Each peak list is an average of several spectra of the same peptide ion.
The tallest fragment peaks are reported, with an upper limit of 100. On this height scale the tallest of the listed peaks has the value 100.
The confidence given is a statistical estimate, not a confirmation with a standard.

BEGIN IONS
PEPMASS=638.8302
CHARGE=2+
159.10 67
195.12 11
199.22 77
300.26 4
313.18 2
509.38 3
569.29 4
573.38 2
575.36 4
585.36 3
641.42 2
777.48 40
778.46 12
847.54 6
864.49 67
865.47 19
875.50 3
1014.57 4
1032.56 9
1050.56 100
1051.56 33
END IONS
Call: LIWSNSGTSSPK, strong, 90%
Elemental formula: C56H89N15O19
Intensity explained: 92%
Backbone bonds with an ion: 3 of 11
Order not fixed by the main ion series: N5-K12
Peak assignments: 159.10 (immonium W); 199.22 (a2); 313.18 (y3-H2O); 777.48 (y8); 778.46 (y8 isotope); 847.54 (y9-NH3); 864.49 (y9); 865.47 (y9 isotope); 1032.56 (y10-H2O); 1050.56 (y10); 1051.56 (y10 isotope)

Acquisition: Source organism: Zea mays. Fragmentation was carried out by HCD. The fragment scans are low resolution (about ±0.5 m/z).